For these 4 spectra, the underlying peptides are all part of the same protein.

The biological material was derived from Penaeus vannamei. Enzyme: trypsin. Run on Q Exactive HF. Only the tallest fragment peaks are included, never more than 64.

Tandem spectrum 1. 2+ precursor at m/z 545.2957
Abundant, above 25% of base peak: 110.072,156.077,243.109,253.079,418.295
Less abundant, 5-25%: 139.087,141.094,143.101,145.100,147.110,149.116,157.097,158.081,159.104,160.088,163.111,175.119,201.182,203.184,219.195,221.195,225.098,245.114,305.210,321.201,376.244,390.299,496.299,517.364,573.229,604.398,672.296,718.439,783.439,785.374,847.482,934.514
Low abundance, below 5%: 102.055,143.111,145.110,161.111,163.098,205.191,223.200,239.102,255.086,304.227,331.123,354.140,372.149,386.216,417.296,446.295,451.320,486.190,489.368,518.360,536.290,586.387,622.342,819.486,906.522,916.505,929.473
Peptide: [+304.2054]-IVSNESH - 99%
Annotation:
y1: 156.08
y2: 243.11
y3: 372.15
y4: 486.19
y5: 573.23
y6: 672.30
b1: 418.30
b2: 517.36
b3: 604.40
b4: 718.44
b5: 847.48
b6: 934.51
y2-18: 225.10
y3-18: 354.14
b3-18: 586.39
b6-18: 916.51
a1: 390.30
a2: 489.37
a5: 819.49
a6: 906.52
prec-18^2: 536.29
internal SNE: 331.12
E immonium: 102.06
H immonium: 110.07
whole tag: 305.21

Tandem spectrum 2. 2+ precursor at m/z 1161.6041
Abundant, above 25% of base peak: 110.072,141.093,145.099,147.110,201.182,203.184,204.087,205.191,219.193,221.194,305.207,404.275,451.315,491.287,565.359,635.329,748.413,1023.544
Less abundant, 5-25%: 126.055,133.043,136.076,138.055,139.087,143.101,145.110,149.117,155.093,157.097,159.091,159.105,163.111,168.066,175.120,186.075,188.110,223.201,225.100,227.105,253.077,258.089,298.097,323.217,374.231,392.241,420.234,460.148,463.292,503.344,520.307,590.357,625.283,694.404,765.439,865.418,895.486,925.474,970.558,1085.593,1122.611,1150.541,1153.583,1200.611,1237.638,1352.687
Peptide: [+304.2054]-SQDLFQVN[+0.9840]DLYENK[+304.2054] - 99%
Annotation:
y1: 451.32
y2: 565.36
y3: 694.40
y5: 970.56
y6: 1085.59
y7: 1200.61
b1: 392.24
b2: 520.31
b3: 635.33
b4: 748.41
b5: 895.49
b6: 1023.54
b7: 1122.61
b8: 1237.64
b9: 1352.69
Y immonium: 136.08

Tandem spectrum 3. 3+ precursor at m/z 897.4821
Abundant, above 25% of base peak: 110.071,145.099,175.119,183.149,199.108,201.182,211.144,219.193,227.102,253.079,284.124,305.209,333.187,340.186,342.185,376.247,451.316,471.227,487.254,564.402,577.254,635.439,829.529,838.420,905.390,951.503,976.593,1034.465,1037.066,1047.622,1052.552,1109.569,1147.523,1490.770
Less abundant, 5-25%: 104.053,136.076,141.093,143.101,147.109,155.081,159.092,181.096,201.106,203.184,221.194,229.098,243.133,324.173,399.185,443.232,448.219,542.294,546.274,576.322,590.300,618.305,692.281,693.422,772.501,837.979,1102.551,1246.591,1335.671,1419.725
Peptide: MPLEFPTAEGLTDQLAFGHALK[+304.2054] - 99%
Annotation:
y1: 451.32
y2: 564.40
y3: 635.44
y4: 772.50
y5: 829.53
y6: 976.59
y7: 1047.62
y13^2: 837.98
y17^2: 1037.07
b2: 229.10
b3: 342.19
b4: 471.23
b5: 618.31
b3-18: 324.17
a2: 201.11
a4: 443.23
a5: 590.30
internal PLE: 340.19
internal PTAE: 399.19
internal PLEF: 487.25
M immonium: 104.05
H immonium: 110.07

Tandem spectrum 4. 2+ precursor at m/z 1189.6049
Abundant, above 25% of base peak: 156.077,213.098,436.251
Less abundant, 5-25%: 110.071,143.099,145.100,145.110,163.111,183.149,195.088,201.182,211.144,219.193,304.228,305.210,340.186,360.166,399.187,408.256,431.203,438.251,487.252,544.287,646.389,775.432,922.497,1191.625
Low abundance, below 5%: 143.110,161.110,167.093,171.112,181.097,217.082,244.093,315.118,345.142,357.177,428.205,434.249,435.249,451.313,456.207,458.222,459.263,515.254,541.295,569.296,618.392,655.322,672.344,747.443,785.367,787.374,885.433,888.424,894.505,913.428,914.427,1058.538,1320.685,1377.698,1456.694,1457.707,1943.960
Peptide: [+304.2054]-MPLEFPTAEGLTDQLAFGH - 99%
Annotation:
y1: 156.08
y2: 213.10
y3: 360.17
y4: 431.20
y5: 544.29
y6: 672.34
y7: 787.37
y8: 888.42
y14: 1456.69
b1: 436.25
b3: 646.39
b4: 775.43
b5: 922.50
b8: 1191.63
b9: 1320.69
b10: 1377.70
y2-18: 195.09
y6-17: 655.32
a1: 408.26
a3: 618.39
a5: 894.51
internal GL: 171.11
internal PL-28: 183.15
internal PL: 211.14
internal TD: 217.08
internal DQ: 244.09
internal PLE: 340.19
internal TDQ: 345.14
internal DQL: 357.18
internal PTAE: 399.19
internal PTAEG: 456.21
internal LTDQ: 458.22
internal PLEF: 487.25
internal PTAEGL: 569.30
H immonium: 110.07
whole tag: 305.21
y14 iso1: 1457.71

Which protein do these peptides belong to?
Transgelin (C7M84_003918, A0A423TLY4).

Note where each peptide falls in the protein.
MPLEFPTAEGLTDQLAFGH (69-87), MPLEFPTAEGLTDQLAFGHALK (69-90), SQDLFQVNDLYENK (137-150), IVSNESH (232-238).

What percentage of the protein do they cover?
Coverage by residue: 43 of 275 (16%).